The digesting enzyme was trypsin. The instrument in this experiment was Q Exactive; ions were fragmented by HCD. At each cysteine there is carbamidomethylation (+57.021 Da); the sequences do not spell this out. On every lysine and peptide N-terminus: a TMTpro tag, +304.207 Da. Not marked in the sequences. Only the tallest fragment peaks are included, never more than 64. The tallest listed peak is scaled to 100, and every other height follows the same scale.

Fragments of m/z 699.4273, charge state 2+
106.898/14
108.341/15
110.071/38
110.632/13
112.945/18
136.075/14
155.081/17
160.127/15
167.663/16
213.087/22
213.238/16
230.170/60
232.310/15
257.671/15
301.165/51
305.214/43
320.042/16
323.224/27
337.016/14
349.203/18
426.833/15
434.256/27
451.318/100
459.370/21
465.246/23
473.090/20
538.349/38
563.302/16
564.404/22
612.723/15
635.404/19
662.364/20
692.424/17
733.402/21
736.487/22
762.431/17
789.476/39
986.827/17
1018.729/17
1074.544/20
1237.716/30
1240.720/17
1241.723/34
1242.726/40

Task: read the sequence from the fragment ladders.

At charge 2+, a precursor m/z of 699.4273 gives a neutral mass of 1396.840 Da.

Series: y; read from: C-terminus; start: water plus a proton (19.018):
y1 451.318: +432.300 = K(+304.21)
y2 564.404: +113.086 = L/I
y4 736.487: +172.083 = possibly A + T (order not shown)
Beyond the last y ion, up to the whole peptide (MH+): 661.36 = an unresolved gap

b series, read from the N-terminus, beginning at a proton (1.007):
b1 434.256: +433.249 = E with the terminal +304.21
b2 563.302: +129.046 = E
b3 662.364: +99.062 = V
b4 733.402: +71.038 = A
Mass difference, last b ion to MH+ minus H2O: 646.43 = an unresolved gap

The complement of y 564.404 lies 101.05 from b 733.402: T

The sequence assigned to this spectrum is EEVATLK, and its computed mass is 1396.842 Da. Caveat: nothing in these steps tells L from I.

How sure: 98%
Annotation: 451.318 is y1; 564.404 is y2; 736.487 is y4; 434.256 is b1; 563.302 is b2; 662.364 is b3; 733.402 is b4; 305.214 is cleaved tag